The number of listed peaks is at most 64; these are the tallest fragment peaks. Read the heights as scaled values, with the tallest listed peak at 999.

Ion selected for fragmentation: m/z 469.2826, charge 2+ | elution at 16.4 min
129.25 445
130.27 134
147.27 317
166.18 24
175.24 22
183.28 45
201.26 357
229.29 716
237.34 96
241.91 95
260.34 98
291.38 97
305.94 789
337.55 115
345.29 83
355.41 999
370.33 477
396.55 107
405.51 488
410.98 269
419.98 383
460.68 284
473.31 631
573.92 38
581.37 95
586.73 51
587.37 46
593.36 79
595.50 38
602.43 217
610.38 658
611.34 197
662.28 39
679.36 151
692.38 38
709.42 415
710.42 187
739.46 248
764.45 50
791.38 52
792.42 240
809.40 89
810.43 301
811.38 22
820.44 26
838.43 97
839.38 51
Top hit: VEVHGLRK
ID confidence: 98%
PTMs: none
Chemical formula: C41H72N14O11
Error: +0.2 ppm
Intensity explained: 61%
Protein match: WD repeat-containing protein 81 (Wdr81, Q5ND34)
Protein's organism: Mus musculus
Precursor neutral mass: 936.551 Da
Interpreted peaks: 147.27 is y_1; 473.31 is y_4; 237.34 is y_4(2+); 610.38 is y_5; 305.94 is y_5(2+); 709.42 is y_6; 355.41 is y_6(2+); 838.43 is y_7; 419.98 is y_7(2+); 229.29 is b_2; 791.38 is b_7; 593.36 is y_5-NH3; 692.38 is y_6-NH3; 820.44 is y_7-H2O; 410.98 is y_7-H2O(2+); 201.26 is a_2; 611.34 is y_5 isotope; 710.42 is y_6 isotope; 839.38 is y_7 isotope

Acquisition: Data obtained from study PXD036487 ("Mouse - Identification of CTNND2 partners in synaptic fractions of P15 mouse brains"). Species of origin: Mus musculus. Brain subcellular fractionation gave CHAPS-solubilised synaptic membranes; co-IP used anti-CTNND2 or IgG cross-linked to protein G magnetic beads; on-bead trypsin/LysC digestion; C18 StageTip desalting; LC-MS/MS on an Orbitrap Fusion. Conditions of this sample: strain: Swiss; material: brain synaptic membrane fraction; time: postnatal day 15. Protease used: trypsin. The instrument in this experiment was Orbitrap Fusion; ions were fragmented by HCD. Fragment tolerance: 0.5 m/z.